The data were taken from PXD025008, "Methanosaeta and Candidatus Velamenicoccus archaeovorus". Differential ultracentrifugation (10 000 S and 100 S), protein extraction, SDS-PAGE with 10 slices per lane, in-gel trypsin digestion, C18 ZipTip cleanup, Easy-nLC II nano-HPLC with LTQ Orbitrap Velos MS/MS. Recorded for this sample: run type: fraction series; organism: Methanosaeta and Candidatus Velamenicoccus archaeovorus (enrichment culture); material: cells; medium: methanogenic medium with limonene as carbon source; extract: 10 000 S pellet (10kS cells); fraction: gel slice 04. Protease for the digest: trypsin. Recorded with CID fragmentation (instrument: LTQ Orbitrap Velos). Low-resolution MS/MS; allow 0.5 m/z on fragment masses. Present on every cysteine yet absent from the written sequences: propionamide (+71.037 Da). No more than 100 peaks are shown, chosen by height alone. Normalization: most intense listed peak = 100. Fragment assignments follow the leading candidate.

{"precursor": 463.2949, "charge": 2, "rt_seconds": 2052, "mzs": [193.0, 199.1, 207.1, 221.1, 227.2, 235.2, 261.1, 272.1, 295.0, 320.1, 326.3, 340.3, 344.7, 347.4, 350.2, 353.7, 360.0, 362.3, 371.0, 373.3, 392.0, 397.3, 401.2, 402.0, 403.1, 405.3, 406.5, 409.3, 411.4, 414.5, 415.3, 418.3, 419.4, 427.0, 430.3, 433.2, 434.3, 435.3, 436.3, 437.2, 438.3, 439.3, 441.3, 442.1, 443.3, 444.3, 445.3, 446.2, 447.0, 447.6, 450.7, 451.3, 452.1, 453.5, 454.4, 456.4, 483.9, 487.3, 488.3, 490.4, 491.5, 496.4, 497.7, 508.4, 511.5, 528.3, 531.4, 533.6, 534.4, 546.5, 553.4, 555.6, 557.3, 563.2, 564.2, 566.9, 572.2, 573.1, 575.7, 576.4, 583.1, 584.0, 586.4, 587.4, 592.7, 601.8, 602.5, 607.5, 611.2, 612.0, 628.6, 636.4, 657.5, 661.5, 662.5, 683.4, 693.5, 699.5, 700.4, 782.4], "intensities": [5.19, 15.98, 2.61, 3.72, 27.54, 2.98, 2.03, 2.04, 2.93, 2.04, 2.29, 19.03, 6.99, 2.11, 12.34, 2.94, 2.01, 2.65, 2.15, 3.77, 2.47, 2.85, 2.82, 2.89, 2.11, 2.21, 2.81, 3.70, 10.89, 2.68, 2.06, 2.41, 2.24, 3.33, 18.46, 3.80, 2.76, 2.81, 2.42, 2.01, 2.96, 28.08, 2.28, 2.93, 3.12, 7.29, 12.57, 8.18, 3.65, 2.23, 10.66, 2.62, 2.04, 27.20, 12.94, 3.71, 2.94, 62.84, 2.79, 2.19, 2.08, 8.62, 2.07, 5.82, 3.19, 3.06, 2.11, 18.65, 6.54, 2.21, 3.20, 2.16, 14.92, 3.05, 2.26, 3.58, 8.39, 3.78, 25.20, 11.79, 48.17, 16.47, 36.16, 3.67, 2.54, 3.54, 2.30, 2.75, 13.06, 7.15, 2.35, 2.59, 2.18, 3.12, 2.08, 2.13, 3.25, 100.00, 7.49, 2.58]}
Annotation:
a2: 199.1
b2: 227.2
b3: 340.3
y7++: 350.2
y3: 373.3
a4: 411.4
y4: 430.3
b4: 439.3
y5: 487.3
y5 13C: 488.3
b5: 496.4
b6: 553.4
y6: 586.4
y6 13C: 587.4
y7: 699.5
y7 13C: 700.4
Peptide call: IILVGGPTR
Conf.: secure
Close rivals: none
Calculated monoisotopic mass: 924.5757 Da | Mass error: -0.4 ppm | Bond coverage: 5 of 8 | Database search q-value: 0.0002 | Measured neutral mass: 924.575 Da